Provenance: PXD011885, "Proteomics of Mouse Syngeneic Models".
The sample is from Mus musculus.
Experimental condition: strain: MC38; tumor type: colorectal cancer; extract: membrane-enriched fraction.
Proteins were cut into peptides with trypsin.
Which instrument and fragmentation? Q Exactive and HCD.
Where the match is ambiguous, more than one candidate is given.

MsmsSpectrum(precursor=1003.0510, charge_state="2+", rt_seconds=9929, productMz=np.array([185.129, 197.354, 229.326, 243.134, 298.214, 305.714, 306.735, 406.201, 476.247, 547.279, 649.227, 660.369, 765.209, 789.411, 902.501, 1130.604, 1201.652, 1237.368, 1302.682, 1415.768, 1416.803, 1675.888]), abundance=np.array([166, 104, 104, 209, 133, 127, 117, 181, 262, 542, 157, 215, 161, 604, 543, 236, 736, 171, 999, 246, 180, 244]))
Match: AILEYLTAEVLELAGNASK (prob. 99%)
Modifications: none | Precursor mass error: +4.7 ppm | Bond coverage: 11 of 18 | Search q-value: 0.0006 | Measured neutral mass: 2004.087 Da | Cleavage: one end was not made by the enzyme
Identified fragments:
185.13: b2
243.13: internal LE
298.21: b3
476.25: y5
547.28: y6
660.37: y7
789.41: y8
902.50: y9
1130.60: y11
1201.65: y12
1302.68: y13
1415.77: y14